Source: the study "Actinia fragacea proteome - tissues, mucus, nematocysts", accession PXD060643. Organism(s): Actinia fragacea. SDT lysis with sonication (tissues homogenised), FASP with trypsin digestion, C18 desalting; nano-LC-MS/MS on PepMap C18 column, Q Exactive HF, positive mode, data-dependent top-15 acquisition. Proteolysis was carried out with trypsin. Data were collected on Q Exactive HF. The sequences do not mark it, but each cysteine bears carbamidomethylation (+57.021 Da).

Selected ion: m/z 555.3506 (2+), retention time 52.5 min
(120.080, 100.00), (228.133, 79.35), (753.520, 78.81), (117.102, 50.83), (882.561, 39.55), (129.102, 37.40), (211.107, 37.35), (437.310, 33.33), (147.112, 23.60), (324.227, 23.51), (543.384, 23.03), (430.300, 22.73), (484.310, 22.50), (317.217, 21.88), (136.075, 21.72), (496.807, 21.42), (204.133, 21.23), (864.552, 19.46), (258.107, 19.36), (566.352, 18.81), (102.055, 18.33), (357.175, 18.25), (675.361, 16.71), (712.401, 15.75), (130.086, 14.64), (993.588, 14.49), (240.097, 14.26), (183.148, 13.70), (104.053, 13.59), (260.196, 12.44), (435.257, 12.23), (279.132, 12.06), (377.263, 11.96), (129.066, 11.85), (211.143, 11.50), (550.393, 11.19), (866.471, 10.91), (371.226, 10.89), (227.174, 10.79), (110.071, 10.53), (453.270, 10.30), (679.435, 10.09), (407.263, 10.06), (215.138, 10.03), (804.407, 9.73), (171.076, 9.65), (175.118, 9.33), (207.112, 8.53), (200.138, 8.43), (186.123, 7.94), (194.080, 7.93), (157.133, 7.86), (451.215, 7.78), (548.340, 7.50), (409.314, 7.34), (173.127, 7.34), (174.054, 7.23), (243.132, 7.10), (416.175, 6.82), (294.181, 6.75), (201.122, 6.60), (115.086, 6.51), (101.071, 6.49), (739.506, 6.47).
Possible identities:
  VQEPILLLGK: 99%
Elemental formula: C52H92N12O14; Matched intensity: 51%; Bonds covered: 7 of 9; Protein match: Small ribosomal subunit protein uS9 (LOC116306822, A0A6P8J007); Residues: 65-74; Order not shown by the fragments: V1-Q2, P4-I5
Peak assignments: 228.133 is b2 | 753.520 is y7 | 882.561 is y8 | 129.102 is y1-18 | 211.107 is b2-17 | 437.310 is internal PILL | 147.112 is y1 | 324.227 is internal PIL | 543.384 is y5 | 430.300 is y4 | 317.217 is y3 | 496.807 is y9-18^2 | 204.133 is y2 | 864.552 is y8-18 | 102.055 is immonium E | 357.175 is b3 | 130.086 is y1-17 | 993.588 is y9-17 | 377.263 is y7^2 | 550.393 is internal PILLL | 453.270 is internal EPIL | 200.138 is a2 | 186.123 is y2-18 | 101.071 is immonium Q